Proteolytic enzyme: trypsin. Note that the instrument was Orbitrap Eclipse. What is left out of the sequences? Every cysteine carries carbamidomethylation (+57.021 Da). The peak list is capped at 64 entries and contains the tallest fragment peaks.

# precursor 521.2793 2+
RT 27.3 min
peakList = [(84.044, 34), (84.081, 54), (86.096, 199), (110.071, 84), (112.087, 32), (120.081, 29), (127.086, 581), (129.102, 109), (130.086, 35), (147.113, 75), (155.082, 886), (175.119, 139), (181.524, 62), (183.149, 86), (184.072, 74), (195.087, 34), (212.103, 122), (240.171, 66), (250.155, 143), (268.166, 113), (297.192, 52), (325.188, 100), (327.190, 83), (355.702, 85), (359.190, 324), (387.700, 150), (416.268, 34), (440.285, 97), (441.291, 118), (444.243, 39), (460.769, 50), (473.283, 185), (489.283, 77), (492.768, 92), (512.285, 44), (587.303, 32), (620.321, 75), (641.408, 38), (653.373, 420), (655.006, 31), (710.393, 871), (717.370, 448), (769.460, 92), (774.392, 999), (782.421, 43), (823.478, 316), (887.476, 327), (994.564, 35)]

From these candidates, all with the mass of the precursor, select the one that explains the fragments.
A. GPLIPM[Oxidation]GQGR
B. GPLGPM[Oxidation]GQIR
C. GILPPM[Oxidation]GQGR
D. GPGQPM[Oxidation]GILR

Select B (GPLGPM[Oxidation]GQIR).

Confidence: 0.99
Annotated peaks: 175.119 = y1 | 473.283 = y4 | 620.321 = y5 | 717.370 = y6 | 359.190 = y6 2+ | 774.392 = y7 | 387.700 = y7 2+ | 887.476 = y8 | 444.243 = y8 2+ | 492.768 = y9 2+ | 155.082 = b2 | 268.166 = b3 | 325.188 = b4 | 653.373 = y6-CH4SO | 327.190 = y6-CH4SO 2+ | 710.393 = y7-CH4SO | 355.702 = y7-CH4SO 2+ | 823.478 = y8-CH4SO | 460.769 = y9-CH4SO 2+ | 250.155 = b3-H2O | 127.086 = a2 | 240.171 = a3 | 297.192 = a4 | 489.283 = parent-CH4SO 2+ | 84.044 = immonium Q-NH3 | 86.096 = immonium L/I | 112.087 = immonium R-NH3